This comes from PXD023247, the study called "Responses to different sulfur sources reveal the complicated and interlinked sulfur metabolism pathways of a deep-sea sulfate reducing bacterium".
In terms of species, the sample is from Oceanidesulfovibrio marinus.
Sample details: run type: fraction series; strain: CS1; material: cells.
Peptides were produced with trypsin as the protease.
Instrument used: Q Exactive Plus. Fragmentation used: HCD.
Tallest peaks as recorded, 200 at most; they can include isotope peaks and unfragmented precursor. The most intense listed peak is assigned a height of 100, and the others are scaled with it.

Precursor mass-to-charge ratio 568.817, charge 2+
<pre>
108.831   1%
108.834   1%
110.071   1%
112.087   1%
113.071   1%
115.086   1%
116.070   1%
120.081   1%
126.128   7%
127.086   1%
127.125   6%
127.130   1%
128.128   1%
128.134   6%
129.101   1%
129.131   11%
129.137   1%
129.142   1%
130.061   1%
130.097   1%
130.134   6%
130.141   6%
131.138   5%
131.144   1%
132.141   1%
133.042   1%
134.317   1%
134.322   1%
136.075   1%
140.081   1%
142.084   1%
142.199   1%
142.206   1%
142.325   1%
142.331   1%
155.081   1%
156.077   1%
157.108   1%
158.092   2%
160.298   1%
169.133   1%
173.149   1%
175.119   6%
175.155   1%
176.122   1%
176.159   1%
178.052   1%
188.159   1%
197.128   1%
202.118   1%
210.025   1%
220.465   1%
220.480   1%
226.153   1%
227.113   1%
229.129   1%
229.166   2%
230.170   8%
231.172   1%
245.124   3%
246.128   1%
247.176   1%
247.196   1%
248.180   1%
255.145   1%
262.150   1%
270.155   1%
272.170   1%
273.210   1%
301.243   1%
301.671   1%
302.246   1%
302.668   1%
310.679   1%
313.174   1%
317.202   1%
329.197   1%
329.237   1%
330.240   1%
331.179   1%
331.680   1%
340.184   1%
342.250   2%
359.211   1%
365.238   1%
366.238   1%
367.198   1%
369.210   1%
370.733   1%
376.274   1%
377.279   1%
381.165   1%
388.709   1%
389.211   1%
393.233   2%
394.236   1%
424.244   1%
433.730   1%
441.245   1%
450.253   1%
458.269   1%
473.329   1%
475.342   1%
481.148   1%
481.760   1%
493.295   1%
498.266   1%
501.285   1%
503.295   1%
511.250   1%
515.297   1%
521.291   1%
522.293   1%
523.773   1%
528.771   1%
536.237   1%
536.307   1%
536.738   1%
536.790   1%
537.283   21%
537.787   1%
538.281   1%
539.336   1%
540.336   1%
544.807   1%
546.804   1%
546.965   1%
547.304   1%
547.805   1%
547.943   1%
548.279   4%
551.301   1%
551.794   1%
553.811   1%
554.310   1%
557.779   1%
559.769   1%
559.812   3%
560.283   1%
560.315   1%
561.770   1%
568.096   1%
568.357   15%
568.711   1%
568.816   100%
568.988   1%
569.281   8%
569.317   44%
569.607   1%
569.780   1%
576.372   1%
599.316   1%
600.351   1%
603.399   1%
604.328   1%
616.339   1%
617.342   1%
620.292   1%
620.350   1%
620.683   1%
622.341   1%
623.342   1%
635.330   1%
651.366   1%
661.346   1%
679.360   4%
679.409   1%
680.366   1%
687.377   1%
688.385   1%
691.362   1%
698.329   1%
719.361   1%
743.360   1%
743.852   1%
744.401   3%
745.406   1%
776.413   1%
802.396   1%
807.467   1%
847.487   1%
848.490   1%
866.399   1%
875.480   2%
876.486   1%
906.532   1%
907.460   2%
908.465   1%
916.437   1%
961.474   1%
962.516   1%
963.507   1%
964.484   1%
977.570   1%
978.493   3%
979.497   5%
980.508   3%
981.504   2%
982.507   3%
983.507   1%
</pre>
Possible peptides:
- (+229.16)-YGATGPVSR | 99%
Theoretical neutral mass: 1135.6189 Da
Explained intensity: 68%
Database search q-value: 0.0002
From protein: NADH-quinone oxidoreductase subunit D (nuoD, A0ABX6NP24)
Neutral mass: 1135.619 Da
Residues whose order the peaks leave open: none
Assignments: parent^2 (568.82); parent^2 isotope (569.32); reporter (129.13); cleaved tag (230.17); reporter (126.13); reporter (130.13); y1 (175.12); reporter (130.14); reporter (127.13); reporter (128.13); reporter (131.14); b5 (679.36); y8 (744.40); parent-H2O^2 (559.81); y2-NH3 (245.12); b1 (393.23); b7 (875.48); y1-NH3 (158.09); parent-H2O^2 isotope (560.32); a1 (365.24); b3 (521.29); b4 (622.34); a7 (847.49); R-NH3 immonium (112.09); b5 isotope (680.37); y5 (515.30); reporter (129.14); b8 (962.52); y8 isotope (745.41); reporter (128.13); y6 (616.34); b2 (450.25); cleaved tag isotope (231.17); reporter (127.13); y2 (262.15); y7 (687.38); b7 isotope (876.49); Y immonium (136.08); a3 (493.30); y4-NH3 (441.25); y5-NH3 (498.27); y1-H2O (157.11); b1 isotope (394.24); y6 isotope (617.34); b6 (776.41); b5-H2O (661.35); reporter isotope (132.14); y4 (458.27); b4-H2O (604.33); y1 isotope (176.12); reporter (131.14); a7 isotope (848.49); a1 isotope (366.24); b3 isotope (522.29); y7 isotope (688.39); b4 isotope (623.34); a5 (651.37); y2-NH3 isotope (246.13); reporter (129.14); y6-NH3 (599.32)